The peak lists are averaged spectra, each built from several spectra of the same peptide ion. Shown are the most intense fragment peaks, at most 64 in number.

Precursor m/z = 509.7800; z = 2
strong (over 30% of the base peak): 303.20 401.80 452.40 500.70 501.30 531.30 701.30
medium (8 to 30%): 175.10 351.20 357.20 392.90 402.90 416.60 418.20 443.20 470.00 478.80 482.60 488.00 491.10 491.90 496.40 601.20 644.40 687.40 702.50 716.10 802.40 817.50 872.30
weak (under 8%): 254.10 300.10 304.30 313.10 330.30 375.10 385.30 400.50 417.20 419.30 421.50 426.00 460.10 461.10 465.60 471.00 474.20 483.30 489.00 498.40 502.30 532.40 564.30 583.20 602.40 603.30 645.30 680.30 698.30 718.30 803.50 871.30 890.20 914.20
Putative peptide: DTTGLIDRK (very strong)
PTMs: none; Elemental formula: C42H75N13O16; Bonds covered: 8 of 8; Species: Escherichia coli; Order taken from the database: none
Peak annotations: 300.10 b3-H2O+ | 303.20 y2+ | 351.20 y6++ | 357.20 b4-H2O+ | 375.10 b4+ | 401.80 y7++ | 418.20 y3+ | 419.30 y3+ 13C | 452.40 y8++ | 470.00 b5-H2O+ | 471.00 b5-H2O+ 13C | 488.00 b5+ | 489.00 b5+ 13C | 500.70 precursor-H2O++ | 531.30 y4+ | 532.40 y4+ 13C | 583.20 b6-H2O+ | 601.20 b6+ | 644.40 y5+ | 645.30 y5+ 13C | 698.30 b7-H2O+ | 701.30 y6+ | 716.10 b7+ | 802.40 y7+ | 803.50 y7+ 13C | 872.30 b8+

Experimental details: The material is from Escherichia coli. Fragmentation | CID. Fragment m/z values are accurate only to about 0.5.